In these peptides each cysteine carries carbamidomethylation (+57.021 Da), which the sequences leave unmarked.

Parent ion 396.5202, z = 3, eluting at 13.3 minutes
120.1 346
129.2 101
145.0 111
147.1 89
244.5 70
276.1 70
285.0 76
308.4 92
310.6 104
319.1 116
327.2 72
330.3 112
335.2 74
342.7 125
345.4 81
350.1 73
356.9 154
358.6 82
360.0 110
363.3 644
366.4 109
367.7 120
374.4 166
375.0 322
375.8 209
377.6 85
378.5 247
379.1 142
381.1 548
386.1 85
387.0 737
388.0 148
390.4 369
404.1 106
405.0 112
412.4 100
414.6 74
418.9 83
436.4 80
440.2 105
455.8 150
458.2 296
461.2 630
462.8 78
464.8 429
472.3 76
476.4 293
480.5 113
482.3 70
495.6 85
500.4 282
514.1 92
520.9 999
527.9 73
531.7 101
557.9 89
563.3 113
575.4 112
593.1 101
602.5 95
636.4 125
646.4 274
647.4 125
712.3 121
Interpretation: FKEM(+15.99)CLSEK
P(correct): 99%
PTMs: oxidation on M4
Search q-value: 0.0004
Source protein: NAD kinase (nadK, A0A2T5IR05)
Position in protein: 20-28
Protein's organism: Trichococcus patagoniensis
Residues whose order the peaks leave open: K2-M4, S7-E8
Peak annotations:
ion	m/z
immonium F	120.1
y1-H2O	129.2
y1	147.1
b5^2	356.9
y3	363.3
y4	476.4
y8^2	520.9
y5	636.4
b5	712.3

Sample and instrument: Sample source (organism): Trichococcus patagoniensis. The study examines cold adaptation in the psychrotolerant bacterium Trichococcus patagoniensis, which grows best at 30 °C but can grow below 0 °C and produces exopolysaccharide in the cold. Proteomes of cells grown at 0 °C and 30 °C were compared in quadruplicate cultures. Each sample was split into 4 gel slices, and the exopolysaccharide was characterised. Experimental condition: strain: DSM 18806T; material: cells; treatment: growth at 30 °C; extract: French press lysate, in-gel tryptic digest; fraction: gel slice c. Enzymatic digestion was performed using trypsin. Fragmentation by CID; spectra measured on LTQ Orbitrap. Fragment m/z values are accurate only to about 0.5.